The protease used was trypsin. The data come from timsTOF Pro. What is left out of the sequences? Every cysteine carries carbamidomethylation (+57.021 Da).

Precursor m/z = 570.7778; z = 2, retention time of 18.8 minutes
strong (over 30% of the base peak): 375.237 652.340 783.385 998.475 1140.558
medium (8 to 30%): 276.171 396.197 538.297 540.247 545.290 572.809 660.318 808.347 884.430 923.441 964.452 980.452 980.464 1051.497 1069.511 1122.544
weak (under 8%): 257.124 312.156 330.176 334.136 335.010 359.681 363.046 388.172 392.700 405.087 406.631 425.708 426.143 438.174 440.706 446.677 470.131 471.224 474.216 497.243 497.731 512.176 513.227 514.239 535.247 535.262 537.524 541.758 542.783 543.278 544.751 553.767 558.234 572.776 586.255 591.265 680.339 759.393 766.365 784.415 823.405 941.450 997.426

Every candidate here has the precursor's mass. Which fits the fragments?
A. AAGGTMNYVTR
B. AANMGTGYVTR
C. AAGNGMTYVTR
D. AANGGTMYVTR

A; AAGGTMNYVTR. Matches (b and y ions) = 12 for A, 9 for B, 8 for C and 8 for D.

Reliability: very strong, 99%
Peak assignments: y2+ 276.171; y3+ 375.237; y4+ 538.297; y5+ 652.340; y6+ 783.385; y7+ 884.430; y8+ 941.450; y8++ 471.224; y9+ 998.475; y10+ 1069.511; y10++ 535.262; b4+ 257.124; y6-NH3+ 766.365; y8-H2O+ 923.441; y9-H2O+ 980.464; y10-H2O+ 1051.497